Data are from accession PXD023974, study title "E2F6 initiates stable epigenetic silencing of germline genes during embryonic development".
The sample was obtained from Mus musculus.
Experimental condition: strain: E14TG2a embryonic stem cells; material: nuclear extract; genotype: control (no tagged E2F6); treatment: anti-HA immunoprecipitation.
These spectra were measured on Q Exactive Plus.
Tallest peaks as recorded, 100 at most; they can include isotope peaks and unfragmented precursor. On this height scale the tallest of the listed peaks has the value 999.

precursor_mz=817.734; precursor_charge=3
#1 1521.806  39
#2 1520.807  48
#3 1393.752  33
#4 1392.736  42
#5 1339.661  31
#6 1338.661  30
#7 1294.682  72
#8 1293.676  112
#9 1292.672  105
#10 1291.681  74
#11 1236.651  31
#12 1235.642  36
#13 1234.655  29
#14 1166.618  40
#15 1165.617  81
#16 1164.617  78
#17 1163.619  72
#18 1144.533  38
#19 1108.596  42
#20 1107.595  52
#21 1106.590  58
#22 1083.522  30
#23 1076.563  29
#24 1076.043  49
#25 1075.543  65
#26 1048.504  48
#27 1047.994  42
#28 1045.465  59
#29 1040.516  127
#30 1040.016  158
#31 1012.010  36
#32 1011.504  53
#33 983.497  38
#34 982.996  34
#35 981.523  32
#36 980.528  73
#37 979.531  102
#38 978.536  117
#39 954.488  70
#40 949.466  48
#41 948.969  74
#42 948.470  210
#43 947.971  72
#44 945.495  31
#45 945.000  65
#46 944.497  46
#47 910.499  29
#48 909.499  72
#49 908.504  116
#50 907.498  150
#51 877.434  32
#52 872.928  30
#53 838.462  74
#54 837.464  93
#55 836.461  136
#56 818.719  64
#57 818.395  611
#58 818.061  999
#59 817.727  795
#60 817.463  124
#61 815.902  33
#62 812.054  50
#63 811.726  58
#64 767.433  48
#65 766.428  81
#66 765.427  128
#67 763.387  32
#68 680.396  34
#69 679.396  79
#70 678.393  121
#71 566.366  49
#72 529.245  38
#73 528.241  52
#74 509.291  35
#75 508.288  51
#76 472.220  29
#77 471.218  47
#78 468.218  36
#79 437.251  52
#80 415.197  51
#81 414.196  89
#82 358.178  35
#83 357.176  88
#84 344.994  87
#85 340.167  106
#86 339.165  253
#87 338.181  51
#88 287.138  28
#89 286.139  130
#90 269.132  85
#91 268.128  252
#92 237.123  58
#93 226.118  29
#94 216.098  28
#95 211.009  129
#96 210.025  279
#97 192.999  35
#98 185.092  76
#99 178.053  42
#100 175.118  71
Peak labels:
175.118 → y1
338.181 → y2
437.251 → y3
508.288 → y4
678.393 → y6
765.427 → y7
836.461 → y8
907.498 → y9
978.536 → y10
1106.590 → y12
1163.619 → y13
1234.655 → y14
1291.681 → y15
226.118 → b3-H3PO4
468.218 → b7-H3PO4
811.726 → precursor-H2O³⁺
817.727 → precursor³⁺
216.098 → int ASG
287.138 → int AASG
509.291 → y4 13C
679.396 → y6 13C
680.396 → y6 13C2
766.428 → y7 13C
767.433 → y7 13C2
812.054 → precursor-H2O³⁺ 13C
818.061 → precursor³⁺ 13C
818.395 → precursor³⁺ 13C2
818.719 → precursor³⁺ 13C3
837.464 → y8 13C
838.462 → y8 13C2
908.504 → y9 13C
909.499 → y9 13C2
910.499 → y9 13C3
979.531 → y10 13C
980.528 → y10 13C2
981.523 → y10 13C3
1107.595 → y12 13C
1108.596 → y12 13C2
1164.617 → y13 13C
1165.617 → y13 13C2
1166.618 → y13 13C3
1235.642 → y14 13C
1236.651 → y14 13C2
1292.672 → y15 13C
1293.676 → y15 13C2
1294.682 → y15 13C3
Best match: AAT(+79.97)AGGGPGAAAGAVGAGGAAAASGLAVYR
Estimated confidence: 99%
Runners-up: n/a
PTMs: phosphorylation on T3 | Elemental formula: C100H164N33O37P | Share of listed intensity explained: 58% | Protein: SWI/SNF complex subunit SMARCC1 (Smarcc1, P97496) | Protein positions: 2-31 | Protein's organism: Mus musculus | Observed mass: 2450.180 Da | Stretches of unproven order: A1-V15, G19-A20, G25-L26